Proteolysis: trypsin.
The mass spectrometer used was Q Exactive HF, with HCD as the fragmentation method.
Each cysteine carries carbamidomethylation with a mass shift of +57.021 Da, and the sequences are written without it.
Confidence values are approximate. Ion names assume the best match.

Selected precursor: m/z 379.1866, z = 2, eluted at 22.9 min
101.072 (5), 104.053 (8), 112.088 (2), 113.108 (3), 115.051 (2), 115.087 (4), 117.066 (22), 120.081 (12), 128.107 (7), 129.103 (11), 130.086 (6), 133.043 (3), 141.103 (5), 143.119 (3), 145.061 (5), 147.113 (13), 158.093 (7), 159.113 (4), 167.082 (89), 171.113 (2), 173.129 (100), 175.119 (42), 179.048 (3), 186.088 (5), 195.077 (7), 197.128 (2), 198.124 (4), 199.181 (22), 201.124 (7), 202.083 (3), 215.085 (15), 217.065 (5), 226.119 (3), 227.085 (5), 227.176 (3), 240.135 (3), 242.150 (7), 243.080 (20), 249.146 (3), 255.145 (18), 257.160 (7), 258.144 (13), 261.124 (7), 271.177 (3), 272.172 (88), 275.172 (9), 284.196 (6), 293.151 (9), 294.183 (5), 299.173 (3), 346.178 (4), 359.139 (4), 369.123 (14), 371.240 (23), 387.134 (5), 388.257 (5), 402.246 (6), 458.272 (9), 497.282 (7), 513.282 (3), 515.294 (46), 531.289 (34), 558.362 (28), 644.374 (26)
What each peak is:
y1 +R	175.119
y2 +P	272.172
y3 +V	371.240
y4 +S	458.272
y5 +G	515.294
b2 +[Gln->pyro-Glu]-QM	243.080
b4 +GS	387.134
y1-NH3	158.093
y2-NH3	255.145
y5-H2O	497.282
y5-H2O^2	249.146
b4-H2O	369.123
a2	215.085
a4	359.139
imm. Q	101.072
imm. M	104.053
imm. R-NH3	112.088
Proposed peptides:
* [Gln->pyro-Glu]-QMGSVPR 99%
Elemental formula: C31H52N10O10S; Calculated monoisotopic mass: 756.3589 Da; Mass error: -0.3 ppm; Backbone bonds with an ion: 5 of 6; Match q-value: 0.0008; Observed mass: 756.359 Da; Order not fixed by the main ion series: Q1-M2